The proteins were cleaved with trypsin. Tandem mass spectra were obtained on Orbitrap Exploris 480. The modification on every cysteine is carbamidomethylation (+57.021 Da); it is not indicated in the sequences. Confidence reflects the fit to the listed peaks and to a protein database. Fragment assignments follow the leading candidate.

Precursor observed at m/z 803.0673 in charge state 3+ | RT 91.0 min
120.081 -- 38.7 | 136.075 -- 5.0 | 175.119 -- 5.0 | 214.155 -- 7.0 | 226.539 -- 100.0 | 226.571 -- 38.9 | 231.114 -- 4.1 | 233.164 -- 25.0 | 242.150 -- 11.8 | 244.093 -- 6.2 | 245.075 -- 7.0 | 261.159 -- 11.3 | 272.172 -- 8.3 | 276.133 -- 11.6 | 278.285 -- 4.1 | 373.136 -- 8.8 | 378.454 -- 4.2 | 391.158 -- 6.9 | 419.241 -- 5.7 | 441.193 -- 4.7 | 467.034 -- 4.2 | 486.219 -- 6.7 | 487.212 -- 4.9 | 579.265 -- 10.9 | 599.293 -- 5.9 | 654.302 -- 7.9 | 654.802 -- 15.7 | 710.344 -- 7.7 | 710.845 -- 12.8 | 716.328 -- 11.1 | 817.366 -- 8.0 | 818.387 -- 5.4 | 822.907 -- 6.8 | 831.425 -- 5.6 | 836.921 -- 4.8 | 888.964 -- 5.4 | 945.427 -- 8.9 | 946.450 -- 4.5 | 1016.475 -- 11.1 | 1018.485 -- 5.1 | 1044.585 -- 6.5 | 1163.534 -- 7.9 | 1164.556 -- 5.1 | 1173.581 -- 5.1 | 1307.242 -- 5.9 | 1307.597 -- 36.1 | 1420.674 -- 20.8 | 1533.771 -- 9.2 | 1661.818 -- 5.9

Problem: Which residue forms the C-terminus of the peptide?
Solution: That is arginine (R).

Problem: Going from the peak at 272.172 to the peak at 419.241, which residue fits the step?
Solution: A gap of 147.069 fits phenylalanine (F), residue mass 147.068.

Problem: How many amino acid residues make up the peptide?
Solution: Its length is 20 residues.

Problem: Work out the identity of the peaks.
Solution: 175.119 = y1 +R, 272.172 = y2 +P, 419.241 = y3 +F, 579.265 = y4 +C, 716.328 = y5 +H, 817.366 = y6 +T, 945.427 = y7 +Q, 1016.475 = y8 +A, 1163.534 = y9 +F, 1307.597 = y11 +GS, 654.302 = y11^2+, 1420.674 = y12 +I, 710.845 = y12^2+, 1533.771 = y13 +I, 1661.818 = y14 +Q, 831.425 = y14^2+, 261.159 = b2 +IF, 822.907 = y14-17^2+, 487.212 = b4-17, 233.164 = a2, 214.155 = int(IQ-28), 242.150 = int(IQ), 244.093 = int(QD), 245.075 = int(DE), 276.133 = int(FQ), 373.136 = int(QDE), 486.219 = int(QDEI), 120.081 = immonium F

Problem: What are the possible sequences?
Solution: IFQDEIQIIGSFAQTHCFPR, very strong, 99%

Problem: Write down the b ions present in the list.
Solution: b2.

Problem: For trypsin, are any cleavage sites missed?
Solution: It has none.